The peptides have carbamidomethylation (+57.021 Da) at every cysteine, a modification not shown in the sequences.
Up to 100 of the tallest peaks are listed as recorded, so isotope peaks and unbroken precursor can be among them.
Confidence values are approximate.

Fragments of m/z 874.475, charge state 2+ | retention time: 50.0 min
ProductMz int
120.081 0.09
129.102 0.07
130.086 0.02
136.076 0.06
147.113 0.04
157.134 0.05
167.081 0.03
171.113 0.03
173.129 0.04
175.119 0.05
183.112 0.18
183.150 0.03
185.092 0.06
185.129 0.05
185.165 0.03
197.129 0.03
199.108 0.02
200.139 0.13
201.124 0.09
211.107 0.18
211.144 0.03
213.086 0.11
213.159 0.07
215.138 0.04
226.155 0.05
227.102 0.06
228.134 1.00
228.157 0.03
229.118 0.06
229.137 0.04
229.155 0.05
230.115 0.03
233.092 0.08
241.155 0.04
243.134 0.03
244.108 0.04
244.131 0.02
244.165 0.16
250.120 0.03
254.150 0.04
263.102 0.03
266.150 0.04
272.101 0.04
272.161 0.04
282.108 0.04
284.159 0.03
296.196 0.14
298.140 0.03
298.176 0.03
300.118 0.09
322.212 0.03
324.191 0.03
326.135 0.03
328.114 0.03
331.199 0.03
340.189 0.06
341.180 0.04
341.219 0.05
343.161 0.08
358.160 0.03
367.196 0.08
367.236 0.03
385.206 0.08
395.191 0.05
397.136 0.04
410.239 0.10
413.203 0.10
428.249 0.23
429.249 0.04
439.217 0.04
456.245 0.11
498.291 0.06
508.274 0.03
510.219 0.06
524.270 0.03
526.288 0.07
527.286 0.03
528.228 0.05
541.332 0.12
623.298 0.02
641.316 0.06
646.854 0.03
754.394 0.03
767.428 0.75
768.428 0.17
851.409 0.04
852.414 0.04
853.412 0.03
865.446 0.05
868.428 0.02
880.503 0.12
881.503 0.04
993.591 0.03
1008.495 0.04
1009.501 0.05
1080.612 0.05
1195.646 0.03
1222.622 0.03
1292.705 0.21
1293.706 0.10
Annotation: none
What it could be: unassigned
Neutral mass: 1746.935 Da

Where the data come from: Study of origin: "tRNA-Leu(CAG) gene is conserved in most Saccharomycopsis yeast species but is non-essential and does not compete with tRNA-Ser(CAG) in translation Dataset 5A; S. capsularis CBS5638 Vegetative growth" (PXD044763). The sample originates from Saccharomycopsis capsularis. Conditions of this sample: strain: CBS5638; material: cells; time: 3 days (vegetative growth); medium: YPD agar. Digestion: trypsin. Precursors were fragmented using HCD; instrument: Q Exactive.